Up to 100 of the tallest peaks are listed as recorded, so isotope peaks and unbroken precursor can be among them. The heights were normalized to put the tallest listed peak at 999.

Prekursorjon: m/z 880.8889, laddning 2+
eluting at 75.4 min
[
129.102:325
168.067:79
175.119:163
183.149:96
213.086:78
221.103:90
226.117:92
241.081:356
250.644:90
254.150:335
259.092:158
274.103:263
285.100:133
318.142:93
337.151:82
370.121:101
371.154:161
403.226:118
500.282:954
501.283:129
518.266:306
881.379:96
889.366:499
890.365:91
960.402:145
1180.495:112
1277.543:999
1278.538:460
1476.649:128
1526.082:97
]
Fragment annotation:
y1 +R: 175.119
y9: 889.366
y10 +A: 960.402
y12 +GY: 1180.495
y13 +P: 1277.543
b3 +SAD: 274.103
b4 +P: 371.154
internal PGY: 318.142
y9 isotope: 890.365
y13 isotope: 1278.538
Interpretation: SADPLPGYAPSEGGDGDR (confidence 90%)
Modified residues: none
Molecular formula: C73H109N21O30
Intensity explained: 44%
Bonds covered: 7 of 17
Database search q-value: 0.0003
Source protein: Brain enriched guanylate kinase associated (BEGAIN, A0A5F8A5D5)
Location: 720-737
Observed mass: 1759.763 Da

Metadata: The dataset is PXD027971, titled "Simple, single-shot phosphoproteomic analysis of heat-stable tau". Species in the dataset: Macaca mulatta and Rattus norvegicus. Conditions of this sample: material: dorsolateral prefrontal cortex; time: 19.5 years of age; age group: aged, low tau phosphorylation; extract: heat-stable fraction, total lysate (unenriched). Proteins were subjected to digestion with trypsin. The peptides were measured on Q Exactive.